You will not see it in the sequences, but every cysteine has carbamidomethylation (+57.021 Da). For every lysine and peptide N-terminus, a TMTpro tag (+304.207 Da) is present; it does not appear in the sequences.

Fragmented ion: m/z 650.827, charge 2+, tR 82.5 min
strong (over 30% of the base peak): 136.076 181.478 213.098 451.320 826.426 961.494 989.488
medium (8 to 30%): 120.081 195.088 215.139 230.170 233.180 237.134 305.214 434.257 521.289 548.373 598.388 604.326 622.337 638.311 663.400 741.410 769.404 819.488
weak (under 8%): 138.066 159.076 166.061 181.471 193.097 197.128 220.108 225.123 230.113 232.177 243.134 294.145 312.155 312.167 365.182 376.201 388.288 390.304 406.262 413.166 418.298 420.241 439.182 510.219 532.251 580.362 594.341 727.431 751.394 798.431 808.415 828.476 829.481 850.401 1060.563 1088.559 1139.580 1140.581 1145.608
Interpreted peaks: [(213.098, "y2 +HG"), (312.167, "y3 +V"), (532.251, "y5 +GY"), (434.257, "b1 +E"), (521.289, "b2 +S"), (622.337, "b3 +T"), (769.404, "b4 +F"), (826.426, "b5 +G"), (989.488, "b6 +Y"), (1088.559, "b7 +V"), (195.088, "y2-H2O"), (604.326, "b3-H2O"), (751.394, "b4-H2O"), (808.415, "b5-H2O"), (406.262, "a1"), (594.341, "a3"), (741.410, "a4"), (798.431, "a5"), (961.494, "a6"), (1060.563, "a7"), (237.134, "int. VH"), (120.081, "immonium F"), (136.076, "immonium Y"), (305.214, "tag ion")]
Hits:
  ESTFGYVHG - secure
Mods: only the fixed ones | Molecular formula: C53[13C]7H86N12[15N]2O18 | Intensity explained: 63% | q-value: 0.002 | Observed mass: 1299.639 Da | Specificity: one end was not made by the enzyme | Stretches of unproven order: H8-G9

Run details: Species in the dataset: Homo sapiens and Mus musculus. Recorded for this sample: run type: fraction series; material: hippocampus; tmt channels: wild type and Crbn knockout mice (4 each); fraction: 4. Enzyme used for proteolysis: trypsin. Fragmentation: HCD; instrument: Orbitrap Eclipse.